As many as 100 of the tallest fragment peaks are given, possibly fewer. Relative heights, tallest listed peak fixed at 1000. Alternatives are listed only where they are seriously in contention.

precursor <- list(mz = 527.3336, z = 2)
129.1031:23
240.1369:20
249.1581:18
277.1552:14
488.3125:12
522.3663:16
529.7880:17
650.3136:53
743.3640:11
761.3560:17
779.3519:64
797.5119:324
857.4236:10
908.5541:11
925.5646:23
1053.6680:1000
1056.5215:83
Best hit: KQPVILVEK
Match confidence: good, 90%
Modifications: none; Chemical formula: C49H88N12O13; Mass error: -6.4 ppm; Share of listed intensity explained: 83%; Bonds covered: 3 of 8; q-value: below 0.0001; Protein: UDP-glucose 6-dehydrogenase (rkpK, A0A5E6PFV5); Measured neutral mass: 1052.653 Da; Residues the ladder does not order: P3-I5, L6-K9
Labelled peaks: 1053.6680 -> parent+; 797.5119 -> y7+; 129.1031 -> y1-H2O+; 925.5646 -> y8+; 240.1369 -> b2-NH3+; 522.3663 -> PVILV internal; 488.3125 -> y4+; 908.5541 -> y8-NH3+

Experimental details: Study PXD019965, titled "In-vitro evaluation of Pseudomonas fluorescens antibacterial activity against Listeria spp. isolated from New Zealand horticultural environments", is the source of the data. The sample under study is from Pseudomonas fluorescens. Sample details: material: cells; medium: BHI broth; time: 24 h growth; extract: whole-cell lysate, tryptic digest. Digestion enzyme: trypsin. Measured on TripleTOF 6600.